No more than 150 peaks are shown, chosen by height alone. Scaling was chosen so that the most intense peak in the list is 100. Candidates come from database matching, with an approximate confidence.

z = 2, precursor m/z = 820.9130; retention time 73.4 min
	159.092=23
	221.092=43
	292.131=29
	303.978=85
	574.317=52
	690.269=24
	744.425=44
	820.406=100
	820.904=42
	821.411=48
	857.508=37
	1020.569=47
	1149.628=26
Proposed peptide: YGAEAEYLGIGLEQK, 99%
Elemental formula: C74H113N17O25
Monoisotopic mass: 1639.8094 Da
Intensity explained: 46%
Protein's organism: Danio rerio
Observed mass: 1639.811 Da
Residues the ladder does not order: Y1-G2, E4-A5, G9-I10, G11-K15
Peak annotations: b2 = 221.092, b3 = 292.131, y5 = 574.317, y7 = 744.425, y8 = 857.508, y9 = 1020.569, y10 = 1149.628

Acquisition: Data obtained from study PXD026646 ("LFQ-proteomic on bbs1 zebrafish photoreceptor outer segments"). The analysed material came from Danio rerio. The sample: material: photoreceptor outer segments (retina); genotype: bbs1 knockout; time: adult, 5 months; extract: sucrose gradient enriched outer segments. The enzyme used for digestion was trypsin. Measured on Q Exactive HF (HCD).